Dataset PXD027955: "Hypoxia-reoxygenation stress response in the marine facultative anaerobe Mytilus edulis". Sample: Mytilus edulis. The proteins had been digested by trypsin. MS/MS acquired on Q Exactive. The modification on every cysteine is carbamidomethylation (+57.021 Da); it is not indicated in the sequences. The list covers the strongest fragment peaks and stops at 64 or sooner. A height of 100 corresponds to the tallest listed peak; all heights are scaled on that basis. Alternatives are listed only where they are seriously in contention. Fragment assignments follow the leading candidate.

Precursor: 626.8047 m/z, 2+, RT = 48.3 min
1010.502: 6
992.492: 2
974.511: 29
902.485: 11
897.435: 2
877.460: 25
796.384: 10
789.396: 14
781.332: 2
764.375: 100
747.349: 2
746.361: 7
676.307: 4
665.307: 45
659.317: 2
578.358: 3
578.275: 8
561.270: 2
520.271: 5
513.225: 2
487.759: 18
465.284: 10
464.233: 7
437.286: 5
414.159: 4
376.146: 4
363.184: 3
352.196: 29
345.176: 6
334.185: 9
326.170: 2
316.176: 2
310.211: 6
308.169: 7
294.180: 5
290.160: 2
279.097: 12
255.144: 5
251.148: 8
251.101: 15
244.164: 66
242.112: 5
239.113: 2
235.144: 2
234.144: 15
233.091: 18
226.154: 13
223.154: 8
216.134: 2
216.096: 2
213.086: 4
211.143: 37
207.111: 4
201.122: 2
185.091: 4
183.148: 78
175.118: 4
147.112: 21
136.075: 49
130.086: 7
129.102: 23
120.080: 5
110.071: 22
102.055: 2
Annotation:
147.112	y1 +K
234.144	y2 +S
363.184	y3 +E
464.233	y4 +T
578.275	y5 +N
665.307	y6 +S
764.375	y7 +V
877.460	y8 +I
974.511	y9 +P
487.759	y9++
279.097	b2 +YD
376.146	b3 +P
129.102	y1-H2O
130.086	y1-NH3
216.134	y2-H2O
345.176	y3-H2O
746.361	y7-H2O
747.349	y7-NH3
251.101	a2
183.148	internal PI-CO
185.091	internal DP-CO
211.143	internal PI
213.086	internal DP
216.096	internal NT
310.211	internal PIV
326.170	internal DPI
102.055	immonium E
136.075	immonium Y
Match: YDPIVSNTESK
Confidence in the match: 99%
Alternative assignments: none found
Mods: none
Elemental formula: C54H85N13O21
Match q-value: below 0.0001
Precursor neutral mass: 1251.595 Da